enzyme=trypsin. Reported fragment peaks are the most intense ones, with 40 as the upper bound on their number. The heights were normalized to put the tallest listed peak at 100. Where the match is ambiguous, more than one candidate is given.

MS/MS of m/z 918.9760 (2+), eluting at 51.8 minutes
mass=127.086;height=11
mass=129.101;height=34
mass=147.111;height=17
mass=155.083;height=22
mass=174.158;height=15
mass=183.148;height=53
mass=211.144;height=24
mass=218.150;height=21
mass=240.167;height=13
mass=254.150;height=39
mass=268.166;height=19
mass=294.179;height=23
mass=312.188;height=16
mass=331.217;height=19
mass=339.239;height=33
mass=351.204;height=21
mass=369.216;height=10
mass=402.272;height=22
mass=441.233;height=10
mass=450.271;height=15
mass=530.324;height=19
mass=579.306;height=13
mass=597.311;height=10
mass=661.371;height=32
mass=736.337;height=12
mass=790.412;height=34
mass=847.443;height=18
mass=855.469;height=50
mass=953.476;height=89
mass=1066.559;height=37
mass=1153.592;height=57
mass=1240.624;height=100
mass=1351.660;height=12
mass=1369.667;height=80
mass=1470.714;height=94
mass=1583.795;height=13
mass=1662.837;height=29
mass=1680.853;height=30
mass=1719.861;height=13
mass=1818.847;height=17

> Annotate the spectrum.
147.111: y1+, 218.150: y2+, 402.272: y4+, 661.371: y6+, 790.412: y7+, 953.476: y8+, 1066.559: y9+, 1153.592: y10+, 1240.624: y11+, 1369.667: y12+, 1470.714: y13+, 1583.795: y14+, 1680.853: y15+, 254.150: b3+, 1351.660: y12-H2O+, 1662.837: y15-H2O+, 1719.861: y16-H2O+, 450.271: b5-H2O+, 129.101: a2+, 127.086: GP-CO internal, 155.083: GP internal, 183.148: PL-CO internal, 211.144: PL internal, 268.166: GPL internal, 369.216: GPLT internal, 441.233: PLTE internal

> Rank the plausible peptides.
VGPLTESSIYEMQALAK
Chance of being right: 0.99

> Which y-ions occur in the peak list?
y1, y2, y4, y6, y7, y8, y9, y10, y11, y12, y13, y14 and y15.

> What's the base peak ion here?
m/z: 1240.624 | Ion: y11+ | Description: the last 11 residues (SSIYEMQALAK), charge 1+

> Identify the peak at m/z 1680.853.
m/z: 1680.853 | Ion: y15+ | Description: the last 15 residues (PLTESSIYEMQALAK), charge 1+